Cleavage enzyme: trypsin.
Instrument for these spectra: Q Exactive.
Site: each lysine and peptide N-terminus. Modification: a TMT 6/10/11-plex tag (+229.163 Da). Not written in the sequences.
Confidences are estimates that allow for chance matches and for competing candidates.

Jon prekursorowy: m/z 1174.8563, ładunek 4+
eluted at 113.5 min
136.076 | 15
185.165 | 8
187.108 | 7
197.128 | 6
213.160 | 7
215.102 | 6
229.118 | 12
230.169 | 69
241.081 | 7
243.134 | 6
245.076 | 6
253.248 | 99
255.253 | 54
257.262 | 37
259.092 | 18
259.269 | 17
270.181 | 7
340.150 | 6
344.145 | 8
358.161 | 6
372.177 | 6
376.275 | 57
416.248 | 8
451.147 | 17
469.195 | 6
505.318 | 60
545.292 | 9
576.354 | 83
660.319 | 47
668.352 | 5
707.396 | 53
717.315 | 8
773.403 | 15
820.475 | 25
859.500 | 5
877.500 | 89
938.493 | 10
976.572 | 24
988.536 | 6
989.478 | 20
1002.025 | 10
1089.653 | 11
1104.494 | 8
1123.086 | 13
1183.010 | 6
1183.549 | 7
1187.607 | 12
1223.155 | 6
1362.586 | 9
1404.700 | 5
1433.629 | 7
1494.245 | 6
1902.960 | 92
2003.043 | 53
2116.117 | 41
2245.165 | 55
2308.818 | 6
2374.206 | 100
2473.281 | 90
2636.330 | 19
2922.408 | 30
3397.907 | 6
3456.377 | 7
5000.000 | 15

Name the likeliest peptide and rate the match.
WEDLTDDEEAIKVLEEVYGDDVEELDVLVGLMAEK (99%)

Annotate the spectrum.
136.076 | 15 Imm-Y
185.165 | 8 internal-VL-CO
187.108 | 7 internal-DV-CO
197.128 | 6 ?
213.160 | 7 internal-VL
215.102 | 6 internal-DV
229.118 | 12 internal-DL
230.169 | 69 tag ion
241.081 | 7 internal-EE-H2O
243.134 | 6 internal-LE
245.076 | 6 internal-ED
253.248 | 99 ?
255.253 | 54 ?
257.262 | 37 ?
259.092 | 18 internal-EE
259.269 | 17 ?
270.181 | 7 internal-LVG
340.150 | 6 internal-EDL-H2O
344.145 | 8 internal-DVE
358.161 | 6 internal-EDL
372.177 | 6 internal-LEE
376.275 | 57 y1
416.248 | 8 b1
451.147 | 17 internal-YGDD
469.195 | 6 ?
505.318 | 60 y2
545.292 | 9 b2
576.354 | 83 y3
660.319 | 47 b3
668.352 | 5 ?
707.396 | 53 y4
717.315 | 8 ?
773.403 | 15 b4
820.475 | 25 y5
859.500 | 5 ?
877.500 | 89 y6
938.493 | 10 ?
976.572 | 24 y7
988.536 | 6 ?
989.478 | 20 b6
1002.025 | 10 b13²⁺
1089.653 | 11 y8
1104.494 | 8 b7
1123.086 | 13 b15²⁺
1183.010 | 6 ?
1183.549 | 7 ?
1187.607 | 12 b16²⁺
1223.155 | 6 ?
1362.586 | 9 b9
1404.700 | 5 b20²⁺
1433.629 | 7 b10
1494.245 | 6 ?
1902.960 | 92 y30-H2O²⁺
2003.043 | 53 b13
2116.117 | 41 b14
2245.165 | 55 b15
2308.818 | 6 ?
2374.206 | 100 b16
2473.281 | 90 b17
2636.330 | 19 b18
2922.408 | 30 ?
3397.907 | 6 ?
3456.377 | 7 ?
5000.000 | 15 ?

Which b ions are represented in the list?
b1, b2, b3, b4, b6, b7, b9, b10, b13, b14, b15, b16, b17, b18 and b20.